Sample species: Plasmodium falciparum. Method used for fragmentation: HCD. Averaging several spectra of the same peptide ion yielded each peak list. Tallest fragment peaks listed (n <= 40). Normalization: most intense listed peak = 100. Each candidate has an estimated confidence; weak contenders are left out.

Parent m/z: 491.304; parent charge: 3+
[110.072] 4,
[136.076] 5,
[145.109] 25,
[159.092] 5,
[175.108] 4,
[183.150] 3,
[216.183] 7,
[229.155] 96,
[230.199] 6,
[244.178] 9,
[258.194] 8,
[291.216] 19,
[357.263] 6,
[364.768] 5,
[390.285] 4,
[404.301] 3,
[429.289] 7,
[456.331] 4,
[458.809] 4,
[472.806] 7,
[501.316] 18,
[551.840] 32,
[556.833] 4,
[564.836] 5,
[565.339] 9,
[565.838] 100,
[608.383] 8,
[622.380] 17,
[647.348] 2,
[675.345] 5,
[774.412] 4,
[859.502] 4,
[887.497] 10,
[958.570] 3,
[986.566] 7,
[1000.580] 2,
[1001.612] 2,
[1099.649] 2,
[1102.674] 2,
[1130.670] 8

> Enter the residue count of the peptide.
Peptide length = 11 residues.

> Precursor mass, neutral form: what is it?
With 1.00728 as the proton mass, (m/z − 1.00728) × 3 = 1470.890 Da.

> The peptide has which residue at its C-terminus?
Leucine or isoleucine, written L/I.

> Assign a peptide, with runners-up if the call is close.
- [+144.1021]-VLVK[+144.1021]ESGELPL (99%)

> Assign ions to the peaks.
229.155 [y2 +PL]; 244.178 [b1 +[+144.1021]-V]; 357.263 [b2 +L]; 456.331 [b3 +V]; 364.768 [b4++ +K[+144.1021]]; 429.289 [b5++ +E]; 472.806 [b6++ +S]; 501.316 [b7++ +G]; 1130.670 [b8 +E]; 565.838 [b8++]; 622.380 [b9++ +L]; 556.833 [b8-H2O++]; 216.183 [a1]; 1102.674 [a8]; 145.109 [intact tag]

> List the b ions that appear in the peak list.
b1, b2, b3, b4, b5, b6, b7, b8 and b9.

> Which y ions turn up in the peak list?
y2.